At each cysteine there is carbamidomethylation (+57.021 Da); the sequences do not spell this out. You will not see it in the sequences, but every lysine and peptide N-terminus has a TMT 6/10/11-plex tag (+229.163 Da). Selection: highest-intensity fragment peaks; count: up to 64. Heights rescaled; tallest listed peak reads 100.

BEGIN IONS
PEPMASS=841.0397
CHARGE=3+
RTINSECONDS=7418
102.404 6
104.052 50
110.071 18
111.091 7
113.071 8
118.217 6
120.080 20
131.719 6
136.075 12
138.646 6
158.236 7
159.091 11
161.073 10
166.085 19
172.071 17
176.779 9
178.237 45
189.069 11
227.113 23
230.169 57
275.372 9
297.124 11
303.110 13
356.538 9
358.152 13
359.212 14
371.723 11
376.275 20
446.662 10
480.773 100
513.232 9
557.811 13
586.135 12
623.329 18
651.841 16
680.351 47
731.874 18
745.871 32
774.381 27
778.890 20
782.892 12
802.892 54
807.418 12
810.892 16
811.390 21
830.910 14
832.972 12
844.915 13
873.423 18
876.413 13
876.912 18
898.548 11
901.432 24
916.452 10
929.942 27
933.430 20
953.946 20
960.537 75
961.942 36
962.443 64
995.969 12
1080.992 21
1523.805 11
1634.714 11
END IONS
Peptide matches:
1) EEKDPGMGGMGGM(+15.99)GGGMGGGMF	98%
Elemental formula: C97[13C]8H167N25[15N]2O34S5 | Precursor mass error: -0.3 ppm | Intensity explained: 57% | Protein: 60 kDa heat shock protein, mitochondrial (A0ABI7YC12) | Residues: 542-563 | Species: Felis catus | Observed mass: 2520.097 Da | Stretches of unproven order: E2-D4, P5-G6, M17-G20
Peak assignments: 480.773 b4^2+, 960.537 b4, 962.443 b16^2+ isotope, 230.169 cleaved tag, 802.892 b12^2+, 104.052 immonium M, 680.351 b9^2+, 961.942 b16^2+, 745.871 b10^2+, 774.381 b11^2+, 933.430 b15^2+, 120.080 immonium F, 166.085 y1, 623.329 b7^2+, 876.912 b13^2+ isotope, 172.071 internal-GGG, 651.841 b8^2+, 359.212 b1, 303.110 internal-GMGG, 557.811 b6^2+, 876.413 b13^2+, 189.069 internal-GM, 297.124 y2, 161.073 internal-GM-CO

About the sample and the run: The material is from Felis catus. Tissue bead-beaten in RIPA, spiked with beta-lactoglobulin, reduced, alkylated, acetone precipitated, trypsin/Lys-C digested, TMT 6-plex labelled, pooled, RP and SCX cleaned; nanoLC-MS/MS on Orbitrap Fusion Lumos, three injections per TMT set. Sample details: material: kidney cortex. Protease used: trypsin. Mass spectrometer: Orbitrap Fusion Lumos.